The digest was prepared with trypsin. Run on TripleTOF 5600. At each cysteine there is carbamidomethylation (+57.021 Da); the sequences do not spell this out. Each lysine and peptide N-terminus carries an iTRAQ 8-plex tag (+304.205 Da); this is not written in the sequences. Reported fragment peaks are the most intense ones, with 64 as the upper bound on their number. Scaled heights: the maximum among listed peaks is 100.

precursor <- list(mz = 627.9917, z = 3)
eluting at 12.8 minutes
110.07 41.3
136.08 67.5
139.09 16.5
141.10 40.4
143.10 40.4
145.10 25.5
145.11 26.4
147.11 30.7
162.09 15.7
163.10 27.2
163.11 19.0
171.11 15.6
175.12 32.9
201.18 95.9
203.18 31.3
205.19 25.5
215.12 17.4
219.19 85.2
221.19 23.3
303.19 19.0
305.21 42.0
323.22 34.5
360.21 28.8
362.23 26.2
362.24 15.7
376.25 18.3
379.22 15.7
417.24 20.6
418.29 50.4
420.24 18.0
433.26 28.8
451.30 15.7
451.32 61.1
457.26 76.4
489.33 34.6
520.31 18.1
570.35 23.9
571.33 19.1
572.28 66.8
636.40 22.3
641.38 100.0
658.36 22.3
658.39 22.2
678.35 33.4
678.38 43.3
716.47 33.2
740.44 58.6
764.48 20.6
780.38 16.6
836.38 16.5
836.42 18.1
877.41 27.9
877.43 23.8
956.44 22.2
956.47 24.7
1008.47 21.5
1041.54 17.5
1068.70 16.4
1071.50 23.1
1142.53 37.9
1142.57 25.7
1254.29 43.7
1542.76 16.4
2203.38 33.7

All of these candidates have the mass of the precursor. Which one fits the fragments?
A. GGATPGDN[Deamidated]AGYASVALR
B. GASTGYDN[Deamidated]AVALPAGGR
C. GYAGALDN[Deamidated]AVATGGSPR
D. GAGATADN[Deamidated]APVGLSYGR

Candidate B, GASTGYDN[Deamidated]AVALPAGGR.

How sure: 0.99
Matched peaks:
m/z 136.08: imm(Y)
m/z 175.12: y1
m/z 215.12: y2-NH3
m/z 362.24: b1
m/z 457.26: y5
m/z 520.31: b3
m/z 570.35: y6
m/z 641.38: y7
m/z 678.38: b5
m/z 740.44: y8
m/z 956.47: b7
m/z 1041.54: y11
m/z 1071.50: b8
m/z 1142.53: b9